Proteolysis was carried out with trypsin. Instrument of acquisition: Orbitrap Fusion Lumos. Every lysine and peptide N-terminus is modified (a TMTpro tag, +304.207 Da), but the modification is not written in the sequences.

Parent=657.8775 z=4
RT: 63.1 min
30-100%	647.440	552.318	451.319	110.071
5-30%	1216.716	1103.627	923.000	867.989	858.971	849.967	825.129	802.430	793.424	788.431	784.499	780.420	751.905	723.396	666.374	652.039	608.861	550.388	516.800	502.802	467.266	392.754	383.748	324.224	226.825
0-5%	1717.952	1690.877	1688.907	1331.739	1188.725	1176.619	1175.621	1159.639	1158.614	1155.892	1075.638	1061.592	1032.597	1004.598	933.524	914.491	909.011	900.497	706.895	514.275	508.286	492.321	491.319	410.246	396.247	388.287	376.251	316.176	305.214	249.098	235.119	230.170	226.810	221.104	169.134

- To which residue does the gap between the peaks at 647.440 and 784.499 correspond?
  The gap is 137.059, which matches histidine (H), residue mass 137.059.

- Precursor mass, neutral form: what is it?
  That works out to 2627.481 Da: (m/z − 1.00728) × 4.

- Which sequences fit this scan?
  {"RNMINVALN[+0.9840]NGTLQHPVK": "90%", "RNMINVALNN[+0.9840]GTLQHPVK": "5%"}

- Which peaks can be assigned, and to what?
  [(110.071, "imm(H)"), (235.119, "int. HP"), (305.214, "intact tag"), (324.224, "y3^2+"), (392.754, "y4^2+"), (410.246, "b4^2+"), (451.319, "y1"), (467.266, "b5^2+"), (508.286, "b6-17^2+"), (516.800, "b6^2+"), (550.388, "y2"), (552.318, "b7^2+"), (608.861, "b8^2+"), (647.440, "y3"), (666.374, "b9^2+"), (706.895, "y10^2+"), (723.396, "b10^2+"), (751.905, "b11^2+"), (784.499, "y4"), (793.424, "b12-18^2+"), (802.430, "b12^2+"), (849.967, "b13-18^2+"), (858.971, "b13^2+"), (914.491, "b14-17^2+"), (923.000, "b14^2+"), (933.524, "b5"), (1004.598, "a6"), (1032.597, "b6"), (1075.638, "a7"), (1103.627, "b7"), (1188.725, "a8"), (1216.716, "b8"), (1331.739, "b9")]

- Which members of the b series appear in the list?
  b4, b5, b6, b7, b8, b9, b10, b11, b12, b13 and b14.

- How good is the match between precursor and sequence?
  Referenced to the computed m/z of 657.8779, the error is -0.7 ppm.